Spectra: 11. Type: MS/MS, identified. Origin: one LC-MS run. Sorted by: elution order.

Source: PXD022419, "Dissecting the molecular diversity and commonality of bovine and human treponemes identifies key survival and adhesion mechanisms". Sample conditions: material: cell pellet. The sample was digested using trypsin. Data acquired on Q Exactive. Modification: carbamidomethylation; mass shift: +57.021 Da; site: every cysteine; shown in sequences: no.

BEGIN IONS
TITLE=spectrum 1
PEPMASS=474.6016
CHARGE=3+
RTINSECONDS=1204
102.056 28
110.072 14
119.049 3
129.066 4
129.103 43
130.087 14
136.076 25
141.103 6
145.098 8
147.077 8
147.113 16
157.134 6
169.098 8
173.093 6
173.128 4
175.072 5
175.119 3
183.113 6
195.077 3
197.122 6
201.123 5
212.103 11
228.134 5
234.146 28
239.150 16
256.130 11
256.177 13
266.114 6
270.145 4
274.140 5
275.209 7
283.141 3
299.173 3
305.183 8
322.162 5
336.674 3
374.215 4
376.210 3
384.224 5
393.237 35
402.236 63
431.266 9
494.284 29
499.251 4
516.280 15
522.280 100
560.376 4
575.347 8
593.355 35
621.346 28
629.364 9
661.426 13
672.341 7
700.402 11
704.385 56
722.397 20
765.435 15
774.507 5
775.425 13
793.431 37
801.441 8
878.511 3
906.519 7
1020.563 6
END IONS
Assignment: VRHEVTAINPASK (very high)
Mods: none
Order not fixed by the main ion series: V1-R2
Assigned peaks: 102.056 -> E immonium; 110.072 -> H immonium; 129.103 -> y1-18; 130.087 -> y1-17; 141.103 -> internal-PA-28; 145.098 -> internal-TA-28; 147.113 -> y1; 169.098 -> internal-PA; 173.093 -> internal-TA; 173.128 -> internal-VT-28; 183.113 -> internal-VT-18; 197.122 -> b3(2+); 201.123 -> internal-VT; 212.103 -> internal-NP; 228.134 -> internal-IN; 234.146 -> y2; 239.150 -> b2-17; 256.130 -> internal-PAS; 256.177 -> b2; 283.141 -> internal-NPA; 299.173 -> internal-AIN; 305.183 -> y3; 376.210 -> b3-17; 384.224 -> y4-18; 393.237 -> b3; 402.236 -> y4; 494.284 -> a4; 499.251 -> y5-17; 516.280 -> y5; 522.280 -> b4; 593.355 -> a5; 621.346 -> b5; 629.364 -> y6; 700.402 -> y7; 704.385 -> b6-18; 722.397 -> b6; 765.435 -> a7; 775.425 -> b7-18; 793.431 -> b7; 801.441 -> y8; 906.519 -> b8; 1020.563 -> b9

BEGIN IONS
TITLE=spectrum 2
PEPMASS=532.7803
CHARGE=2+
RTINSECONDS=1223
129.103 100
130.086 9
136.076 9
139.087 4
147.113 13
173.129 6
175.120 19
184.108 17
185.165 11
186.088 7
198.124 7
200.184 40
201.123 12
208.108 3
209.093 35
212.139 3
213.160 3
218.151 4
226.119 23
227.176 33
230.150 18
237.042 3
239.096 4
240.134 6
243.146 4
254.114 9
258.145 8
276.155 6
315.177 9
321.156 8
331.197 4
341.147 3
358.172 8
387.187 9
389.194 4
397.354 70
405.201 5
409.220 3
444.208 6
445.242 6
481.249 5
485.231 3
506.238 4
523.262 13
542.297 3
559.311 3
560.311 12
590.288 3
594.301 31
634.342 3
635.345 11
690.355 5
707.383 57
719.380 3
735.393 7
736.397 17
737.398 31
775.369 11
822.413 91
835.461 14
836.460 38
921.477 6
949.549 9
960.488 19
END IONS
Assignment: NKDLANAYR (very high)
Mods: none
Order not fixed by the main ion series: N1-K2, A7-Y8
Assigned peaks: 136.076 -> Y immonium; 175.120 -> y1; 226.119 -> b2-17; 243.146 -> b2; 321.156 -> y2-17; 341.147 -> b3-17; 358.172 -> b3; 409.220 -> y3; 506.238 -> y4-17; 523.262 -> y4; 542.297 -> b5; 594.301 -> y5; 690.355 -> y6-17; 707.383 -> y6; 822.413 -> y7

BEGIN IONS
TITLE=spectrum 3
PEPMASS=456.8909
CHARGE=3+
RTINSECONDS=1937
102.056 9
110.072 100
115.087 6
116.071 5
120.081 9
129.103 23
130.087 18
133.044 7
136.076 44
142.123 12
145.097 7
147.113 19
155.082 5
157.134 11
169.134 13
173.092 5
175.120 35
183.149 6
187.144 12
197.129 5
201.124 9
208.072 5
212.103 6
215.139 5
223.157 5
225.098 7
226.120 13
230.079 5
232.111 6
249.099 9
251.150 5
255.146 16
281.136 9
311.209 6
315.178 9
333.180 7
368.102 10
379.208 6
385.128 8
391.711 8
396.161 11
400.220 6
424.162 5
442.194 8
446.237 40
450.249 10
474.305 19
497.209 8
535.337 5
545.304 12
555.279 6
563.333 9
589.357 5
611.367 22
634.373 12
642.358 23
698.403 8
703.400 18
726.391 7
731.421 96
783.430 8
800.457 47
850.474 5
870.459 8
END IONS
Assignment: DNDNKYPYIAR (high)
Mods: none
Order not fixed by the main ion series: D1-N2, D3-K5, Y6-A10
Assigned peaks: 136.076 -> Y immonium; 175.120 -> y1; 230.079 -> b2; 391.711 -> y6(2+); 497.209 -> b8-17(2+)
Likely also present: AIQHLYPVSSPR [z=3] - 446.237 -> y4; 450.249 -> b4; 545.304 -> y5; 563.333 -> b5; 642.358 -> y6; 726.391 -> b6

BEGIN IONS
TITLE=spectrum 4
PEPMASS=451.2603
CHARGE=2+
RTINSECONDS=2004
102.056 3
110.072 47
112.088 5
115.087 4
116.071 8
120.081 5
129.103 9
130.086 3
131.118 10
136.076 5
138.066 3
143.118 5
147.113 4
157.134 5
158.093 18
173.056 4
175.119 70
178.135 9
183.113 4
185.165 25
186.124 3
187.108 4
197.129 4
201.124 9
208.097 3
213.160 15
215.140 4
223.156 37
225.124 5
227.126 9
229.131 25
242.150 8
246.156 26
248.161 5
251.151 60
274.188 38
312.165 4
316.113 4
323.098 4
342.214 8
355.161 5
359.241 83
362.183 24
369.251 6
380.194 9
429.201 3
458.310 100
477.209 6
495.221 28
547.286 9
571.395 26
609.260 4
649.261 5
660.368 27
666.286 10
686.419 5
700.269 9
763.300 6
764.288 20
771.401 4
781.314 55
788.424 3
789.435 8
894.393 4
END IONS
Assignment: IQLSADVR (very high)
Mods: none
Order not fixed by the main ion series: S4-D6
Assigned peaks: 112.088 -> R-17 immonium; 158.093 -> y1-17; 175.119 -> y1; 225.124 -> b2-17; 242.150 -> b2; 274.188 -> y2; 547.286 -> y5; 660.368 -> y6; 771.401 -> y7-17; 788.424 -> y7
Likely also present: HLEDNGDIVIAR [z=3] - 246.156 -> y2; 251.151 -> b2; 359.241 -> y3; 380.194 -> b3; 458.310 -> y4; 495.221 -> b4; 571.395 -> y5; 609.260 -> b5; 666.286 -> b6; 686.419 -> y6; 781.314 -> b7; 894.393 -> b8

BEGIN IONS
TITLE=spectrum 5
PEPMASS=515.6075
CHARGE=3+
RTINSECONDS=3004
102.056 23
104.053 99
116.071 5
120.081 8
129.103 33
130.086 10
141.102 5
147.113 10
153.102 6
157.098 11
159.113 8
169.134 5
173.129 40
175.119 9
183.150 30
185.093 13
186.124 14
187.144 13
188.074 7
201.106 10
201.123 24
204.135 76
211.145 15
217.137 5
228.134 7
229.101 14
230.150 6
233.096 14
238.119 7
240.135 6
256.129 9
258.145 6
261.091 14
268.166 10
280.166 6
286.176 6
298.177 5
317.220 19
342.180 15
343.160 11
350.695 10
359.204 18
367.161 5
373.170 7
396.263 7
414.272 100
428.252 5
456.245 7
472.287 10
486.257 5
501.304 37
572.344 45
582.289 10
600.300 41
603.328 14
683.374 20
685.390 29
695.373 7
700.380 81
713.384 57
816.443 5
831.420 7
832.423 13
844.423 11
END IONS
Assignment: KEDLGGLMEASPLGK (very high)
Mods: none
Order not fixed by the main ion series: K1-E2
Assigned peaks: 102.056 -> E immonium; 104.053 -> M immonium; 129.103 -> y1-18; 130.086 -> y1-17; 147.113 -> y1; 157.098 -> internal-SP-28; 159.113 -> y3(2+); 183.150 -> internal-PL-28; 185.093 -> internal-SP; 186.124 -> y2-18; 204.135 -> y2; 211.145 -> internal-PL; 228.134 -> internal-LGG; 230.150 -> a2; 233.096 -> internal-ME-28; 238.119 -> internal-ASP-18; 240.135 -> b2-18; 256.129 -> internal-ASP; 258.145 -> b2; 261.091 -> internal-ME; 268.166 -> internal-PLG; 280.166 -> internal-SPL-18; 298.177 -> internal-SPL; 317.220 -> y3; 343.160 -> internal-DLGG; 373.170 -> b3; 396.263 -> y4-18; 414.272 -> y4; 486.257 -> b4; 501.304 -> y5; 572.344 -> y6; 582.289 -> b6-18; 600.300 -> b6; 683.374 -> y7-18; 685.390 -> a7; 695.373 -> b7-18; 713.384 -> b7; 832.423 -> y8; 844.423 -> b8

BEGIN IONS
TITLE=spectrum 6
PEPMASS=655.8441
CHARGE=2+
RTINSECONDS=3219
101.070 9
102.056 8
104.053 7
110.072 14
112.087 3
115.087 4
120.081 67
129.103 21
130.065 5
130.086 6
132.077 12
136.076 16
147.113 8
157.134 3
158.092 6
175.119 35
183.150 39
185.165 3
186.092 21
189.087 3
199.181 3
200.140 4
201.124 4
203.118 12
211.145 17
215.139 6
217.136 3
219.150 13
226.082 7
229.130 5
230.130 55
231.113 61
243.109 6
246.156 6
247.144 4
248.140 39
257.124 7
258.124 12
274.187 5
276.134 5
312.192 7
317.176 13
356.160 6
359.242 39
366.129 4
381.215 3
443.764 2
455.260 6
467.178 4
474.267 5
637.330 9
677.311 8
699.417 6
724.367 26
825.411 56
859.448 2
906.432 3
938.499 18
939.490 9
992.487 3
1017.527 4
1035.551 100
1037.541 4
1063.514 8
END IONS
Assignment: QFPLTSYDIAR (very high)
Mods: none
Order not fixed by the main ion series: Q1-F2
Assigned peaks: 101.070 -> a1; 112.087 -> R-17 immonium; 120.081 -> F immonium; 136.076 -> Y immonium; 158.092 -> y1-17; 175.119 -> y1; 183.150 -> internal-PL-28; 189.087 -> internal-TS; 211.145 -> internal-PL; 215.139 -> internal-LT; 229.130 -> y2-17; 246.156 -> y2; 248.140 -> a2; 258.124 -> b2-18; 276.134 -> b2; 312.192 -> internal-PLT; 356.160 -> b3-17; 359.242 -> y3; 366.129 -> internal-SYD; 467.178 -> internal-TSYD; 474.267 -> y4; 637.330 -> y5; 677.311 -> internal-PLTSYD; 724.367 -> y6; 825.411 -> y7; 938.499 -> y8; 1017.527 -> y9-18; 1035.551 -> y9

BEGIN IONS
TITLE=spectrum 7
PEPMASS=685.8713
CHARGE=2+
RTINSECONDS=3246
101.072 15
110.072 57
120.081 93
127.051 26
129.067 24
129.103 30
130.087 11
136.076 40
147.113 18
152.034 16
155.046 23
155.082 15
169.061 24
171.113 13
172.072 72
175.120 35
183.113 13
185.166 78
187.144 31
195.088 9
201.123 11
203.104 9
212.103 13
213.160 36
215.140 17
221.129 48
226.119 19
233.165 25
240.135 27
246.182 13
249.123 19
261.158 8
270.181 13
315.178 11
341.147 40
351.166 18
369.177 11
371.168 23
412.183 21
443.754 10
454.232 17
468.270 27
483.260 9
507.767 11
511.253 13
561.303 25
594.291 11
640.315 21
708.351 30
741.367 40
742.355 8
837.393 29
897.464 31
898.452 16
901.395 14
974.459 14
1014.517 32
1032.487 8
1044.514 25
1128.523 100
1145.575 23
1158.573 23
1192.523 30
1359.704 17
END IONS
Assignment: VLGSPNEIWEVK (very high)
Mods: none
Order not fixed by the main ion series: V1-L2, P5-I8, W9-E10
Assigned peaks: 129.103 -> y1-18; 130.087 -> y1-17; 147.113 -> y1; 185.166 -> a2; 213.160 -> b2; 246.182 -> y2; 270.181 -> b3; 507.767 -> y8(2+); 561.303 -> y4; 1014.517 -> y8; 1158.573 -> y10
Likely also present: GQPGADAVTLTFGVTGDVHGR [z=3] - 175.120 -> y1; 468.270 -> y4; 640.315 -> y6; 741.367 -> y7; 1145.575 -> y11; 1359.704 -> y13

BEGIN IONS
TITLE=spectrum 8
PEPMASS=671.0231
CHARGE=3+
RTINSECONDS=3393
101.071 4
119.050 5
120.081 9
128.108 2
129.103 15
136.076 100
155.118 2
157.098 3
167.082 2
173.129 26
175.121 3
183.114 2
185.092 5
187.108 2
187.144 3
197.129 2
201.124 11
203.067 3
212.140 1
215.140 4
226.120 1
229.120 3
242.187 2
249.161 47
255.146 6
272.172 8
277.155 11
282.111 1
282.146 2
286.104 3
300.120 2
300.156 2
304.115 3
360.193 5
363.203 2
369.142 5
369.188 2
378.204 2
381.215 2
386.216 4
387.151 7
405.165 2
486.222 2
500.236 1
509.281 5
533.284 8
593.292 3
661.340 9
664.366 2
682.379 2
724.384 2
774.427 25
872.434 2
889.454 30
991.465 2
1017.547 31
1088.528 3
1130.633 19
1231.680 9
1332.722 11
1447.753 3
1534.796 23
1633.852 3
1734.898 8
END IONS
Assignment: YLTVSDTTLKDLQFNPR (very high)
Mods: none
Order not fixed by the main ion series: Y1-L2
Assigned peaks: 101.071 -> Q immonium; 120.081 -> F immonium; 136.076 -> Y immonium; 173.129 -> internal-TV-28; 175.121 -> y1; 183.114 -> internal-TV-18; 187.108 -> internal-VS; 187.144 -> internal-LT-28; 197.129 -> internal-LT-18; 201.124 -> internal-TV; 203.067 -> internal-SD; 215.140 -> internal-LT; 229.120 -> internal-DL; 242.187 -> internal-LK; 249.161 -> a2; 255.146 -> y2-17; 272.172 -> y2; 277.155 -> b2; 286.104 -> internal-SDT-18; 304.115 -> internal-SDT; 360.193 -> b3-18; 369.188 -> y3-17; 378.204 -> b3; 386.216 -> y3; 405.165 -> internal-SDTT; 509.281 -> y8(2+); 533.284 -> y4; 661.340 -> y5; 724.384 -> y12(2+); 774.427 -> y6; 872.434 -> y7-17; 889.454 -> y7; 1017.547 -> y8; 1130.633 -> y9; 1231.680 -> y10; 1332.722 -> y11; 1447.753 -> y12; 1534.796 -> y13; 1633.852 -> y14; 1734.898 -> y15

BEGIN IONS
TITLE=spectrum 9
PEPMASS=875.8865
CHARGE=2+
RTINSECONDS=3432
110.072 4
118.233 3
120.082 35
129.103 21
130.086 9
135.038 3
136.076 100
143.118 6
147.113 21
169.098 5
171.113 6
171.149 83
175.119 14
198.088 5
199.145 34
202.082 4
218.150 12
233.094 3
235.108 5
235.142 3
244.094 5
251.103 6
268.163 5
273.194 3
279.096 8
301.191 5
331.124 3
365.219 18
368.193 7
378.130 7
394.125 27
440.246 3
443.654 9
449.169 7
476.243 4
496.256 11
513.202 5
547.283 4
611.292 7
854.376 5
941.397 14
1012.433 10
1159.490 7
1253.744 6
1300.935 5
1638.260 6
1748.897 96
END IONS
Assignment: VVYDDFASNEDMFAK (very high)
Mods: none
Order not fixed by the main ion series: Y3-D5, N9-E10
Assigned peaks: 120.082 -> F immonium; 129.103 -> y1-18; 130.086 -> y1-17; 136.076 -> Y immonium; 147.113 -> y1; 171.149 -> a2; 199.145 -> b2; 202.082 -> internal-SN; 218.150 -> y2; 244.094 -> internal-NE; 251.103 -> internal-YD-28; 279.096 -> internal-YD; 331.124 -> internal-SNE; 365.219 -> y3; 378.130 -> internal-DDF; 394.125 -> internal-YDD; 449.169 -> internal-DDFA; 496.256 -> y4; 611.292 -> y5; 854.376 -> y7; 941.397 -> y8; 1012.433 -> y9; 1159.490 -> y10

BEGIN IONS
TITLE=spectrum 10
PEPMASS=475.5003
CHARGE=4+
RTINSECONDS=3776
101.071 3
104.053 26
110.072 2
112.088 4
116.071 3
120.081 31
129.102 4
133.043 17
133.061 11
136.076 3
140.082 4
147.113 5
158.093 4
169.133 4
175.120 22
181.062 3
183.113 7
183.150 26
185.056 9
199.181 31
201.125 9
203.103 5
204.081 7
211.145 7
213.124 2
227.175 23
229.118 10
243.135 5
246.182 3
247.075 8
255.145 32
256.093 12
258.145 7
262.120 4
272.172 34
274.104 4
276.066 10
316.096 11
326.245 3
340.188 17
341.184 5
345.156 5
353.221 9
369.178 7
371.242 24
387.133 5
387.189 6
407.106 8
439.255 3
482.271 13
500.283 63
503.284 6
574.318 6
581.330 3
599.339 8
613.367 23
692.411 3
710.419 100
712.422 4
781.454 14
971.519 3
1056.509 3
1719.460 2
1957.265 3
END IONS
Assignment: LIVESGLMDCAPIEVPR (very high)
Mods: only the fixed ones
Order not fixed by the main ion series: E4-G6, D9-C10
Assigned peaks: 104.053 -> M immonium; 112.088 -> R-17 immonium; 133.043 -> C(cam) immonium; 158.093 -> y1-17; 175.120 -> y1; 183.150 -> internal-PI-28; 199.181 -> a2; 201.125 -> internal-VE-28; 211.145 -> internal-PI; 227.175 -> b2; 229.118 -> internal-VE; 243.135 -> internal-IE; 247.075 -> internal-MD; 255.145 -> y2-17; 256.093 -> internal-ESG-18; 258.145 -> internal-SGL; 272.172 -> y2; 274.104 -> internal-ESG; 276.066 -> internal-DC; 326.245 -> b3; 340.188 -> internal-PIE; 371.242 -> y3; 387.189 -> internal-ESGL; 407.106 -> internal-MDC; 439.255 -> internal-PIEV; 482.271 -> y4-18; 500.283 -> y4; 581.330 -> b6-18; 599.339 -> b6; 613.367 -> y5; 692.411 -> y6-18; 710.419 -> y6; 712.422 -> b7; 781.454 -> y7; 1056.509 -> y9

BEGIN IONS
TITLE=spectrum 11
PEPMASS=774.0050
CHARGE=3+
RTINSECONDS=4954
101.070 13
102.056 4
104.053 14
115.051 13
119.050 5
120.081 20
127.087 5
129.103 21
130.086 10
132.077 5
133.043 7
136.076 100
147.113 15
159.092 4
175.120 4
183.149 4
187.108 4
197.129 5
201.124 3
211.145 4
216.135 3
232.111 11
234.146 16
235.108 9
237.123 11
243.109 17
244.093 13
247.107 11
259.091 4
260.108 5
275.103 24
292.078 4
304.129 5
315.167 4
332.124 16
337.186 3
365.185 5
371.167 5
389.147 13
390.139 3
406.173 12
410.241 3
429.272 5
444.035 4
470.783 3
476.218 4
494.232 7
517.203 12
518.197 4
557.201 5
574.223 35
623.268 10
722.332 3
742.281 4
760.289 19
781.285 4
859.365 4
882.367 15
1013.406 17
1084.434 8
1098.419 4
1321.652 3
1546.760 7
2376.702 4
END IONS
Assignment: (-17.03)-QYGGQGADVLTYAMCVEEMSK (very high)
Mods: cyclisation to pyroglutamate on the N-terminus
Order not fixed by the main ion series: Q1-Y2, A7-D8, L10-Y12
Assigned peaks: 101.070 -> Q immonium; 102.056 -> E immonium; 104.053 -> M immonium; 115.051 -> internal-GG; 129.103 -> y1-18; 130.086 -> y1-17; 133.043 -> C(cam) immonium; 136.076 -> Y immonium; 147.113 -> y1; 216.135 -> y2-18; 232.111 -> internal-CV-28; 234.146 -> y2; 235.108 -> internal-YA; 243.109 -> internal-GGQ; 244.093 -> internal-GAD; 247.107 -> a2; 259.091 -> internal-EE; 260.108 -> internal-CV; 275.103 -> b2; 292.078 -> internal-MC; 304.129 -> a3; 332.124 -> b3; 365.185 -> y3; 389.147 -> b4; 406.173 -> internal-YGGQ; 476.218 -> y4-18; 494.232 -> y4; 517.203 -> b5; 557.201 -> b6-17; 574.223 -> b6; 623.268 -> y5; 722.332 -> y6; 742.281 -> b8-18; 760.289 -> b8; 859.365 -> b9; 882.367 -> y7; 1013.406 -> y8; 1084.434 -> y9